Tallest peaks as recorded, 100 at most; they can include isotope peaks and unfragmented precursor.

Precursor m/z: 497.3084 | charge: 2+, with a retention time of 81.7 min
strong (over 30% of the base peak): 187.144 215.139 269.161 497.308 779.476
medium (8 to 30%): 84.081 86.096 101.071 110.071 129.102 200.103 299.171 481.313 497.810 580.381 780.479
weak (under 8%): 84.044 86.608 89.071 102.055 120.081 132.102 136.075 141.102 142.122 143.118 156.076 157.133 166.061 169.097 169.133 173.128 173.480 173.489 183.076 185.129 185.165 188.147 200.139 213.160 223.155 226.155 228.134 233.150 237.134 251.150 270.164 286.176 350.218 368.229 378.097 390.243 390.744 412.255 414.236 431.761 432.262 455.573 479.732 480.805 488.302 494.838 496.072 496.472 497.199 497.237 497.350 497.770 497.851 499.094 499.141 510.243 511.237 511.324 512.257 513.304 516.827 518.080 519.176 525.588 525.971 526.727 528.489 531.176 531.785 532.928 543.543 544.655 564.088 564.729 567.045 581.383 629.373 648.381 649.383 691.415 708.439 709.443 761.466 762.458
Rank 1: TIAQVLVHL, 0.99
Modifications: none; Elemental formula: C46H80N12O12; Monoisotopic mass: 992.6019 Da; Matched intensity: 76%; Protein: Gamma-soluble NSF attachment protein (NAPG, Q99747); Protein's organism: Homo sapiens; Precursor neutral mass: 992.602 Da
Peaks accounted for: 84.044 is imm(Q-NH3) | 86.096 is imm(L/I) | 101.071 is imm(Q) | 110.071 is imm(H) | 132.102 is y1 | 157.133 is internal-IA-CO | 185.129 is internal-IA | 185.165 is internal-VL-CO | 187.144 is a2 | 188.147 is a2 isotope | 200.103 is internal-AQ | 200.139 is internal-QV-CO | 213.160 is internal-VL | 215.139 is b2 | 228.134 is internal-QV | 237.134 is internal-VH | 251.150 is y2-H2O | 269.161 is y2 | 270.164 is y2 isotope | 286.176 is b3 | 299.171 is internal-AQV | 350.218 is y3-H2O | 368.229 is y3 | 390.243 is y7 2+ | 390.744 is y7 2+ isotope | 412.255 is internal-IAQV | 414.236 is b4 | 431.761 is b8 2+ | 432.262 is b8 2+ isotope | 481.313 is y4 | 488.302 is precursor-H2O 2+ | 497.308 is precursor 2+ | 497.810 is precursor 2+ isotope | 513.304 is b5 | 580.381 is y5 | 581.383 is y5 isotope | 691.415 is y6-NH3 | 708.439 is y6 | 709.443 is y6 isotope | 762.458 is y7-NH3 | 779.476 is y7 | 780.479 is y7 isotope

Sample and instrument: Species of origin: Homo sapiens. Experimental condition: run type: fraction series; strain: SK-N-MC expressing HLA-A*02:01; material: cells; health: Ewing sarcoma; treatment: interferon gamma; dose: 100 IU/mL; time: 24 h; extract: HLA class I peptides (bb7.2 immunoprecipitation); fraction: 6. The analysis was done without digesting the sample with a protease. Fragment spectra were generated by HCD and measured on Orbitrap Fusion.